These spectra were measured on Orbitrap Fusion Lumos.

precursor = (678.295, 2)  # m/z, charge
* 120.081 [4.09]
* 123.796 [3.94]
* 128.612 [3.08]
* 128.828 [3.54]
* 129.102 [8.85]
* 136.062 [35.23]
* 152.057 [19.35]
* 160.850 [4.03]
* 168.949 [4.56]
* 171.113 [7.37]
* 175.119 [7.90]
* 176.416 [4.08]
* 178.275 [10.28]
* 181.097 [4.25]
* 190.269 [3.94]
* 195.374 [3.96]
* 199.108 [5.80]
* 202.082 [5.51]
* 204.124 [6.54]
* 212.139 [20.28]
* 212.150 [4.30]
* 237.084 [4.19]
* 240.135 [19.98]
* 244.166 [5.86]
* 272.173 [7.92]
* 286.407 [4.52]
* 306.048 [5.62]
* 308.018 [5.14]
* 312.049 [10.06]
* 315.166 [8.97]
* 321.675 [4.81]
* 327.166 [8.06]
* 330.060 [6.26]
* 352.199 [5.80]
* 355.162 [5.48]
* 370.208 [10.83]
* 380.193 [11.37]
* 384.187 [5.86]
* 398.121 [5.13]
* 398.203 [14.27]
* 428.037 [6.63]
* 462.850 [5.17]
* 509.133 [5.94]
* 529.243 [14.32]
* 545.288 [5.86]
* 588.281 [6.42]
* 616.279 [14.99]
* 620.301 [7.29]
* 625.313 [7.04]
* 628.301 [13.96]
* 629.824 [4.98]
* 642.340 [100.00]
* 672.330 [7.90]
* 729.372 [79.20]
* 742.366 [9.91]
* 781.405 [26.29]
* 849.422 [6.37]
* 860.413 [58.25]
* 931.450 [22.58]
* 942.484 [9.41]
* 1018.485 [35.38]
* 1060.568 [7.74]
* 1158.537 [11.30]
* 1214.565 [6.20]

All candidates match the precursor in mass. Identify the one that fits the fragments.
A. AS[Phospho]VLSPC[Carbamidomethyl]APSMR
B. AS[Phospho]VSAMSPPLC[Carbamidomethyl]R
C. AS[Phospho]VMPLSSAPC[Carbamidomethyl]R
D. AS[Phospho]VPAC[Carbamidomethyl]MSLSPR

Best fit: B
Matched b and y ion counts: 2 for A, 7 for B, 2 for C and 3 for D.

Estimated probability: 0.98
Peak assignments: 175.119 -> y1 | 545.288 -> y4 | 642.340 -> y5 | 729.372 -> y6 | 860.413 -> y7 | 931.450 -> y8 | 1018.485 -> y9 | 625.313 -> y5-NH3 | 240.135 -> b3-H3PO4 | 327.166 -> b4-H3PO4 | 398.203 -> b5-H3PO4 | 529.243 -> b6-H3PO4 | 616.279 -> b7-H3PO4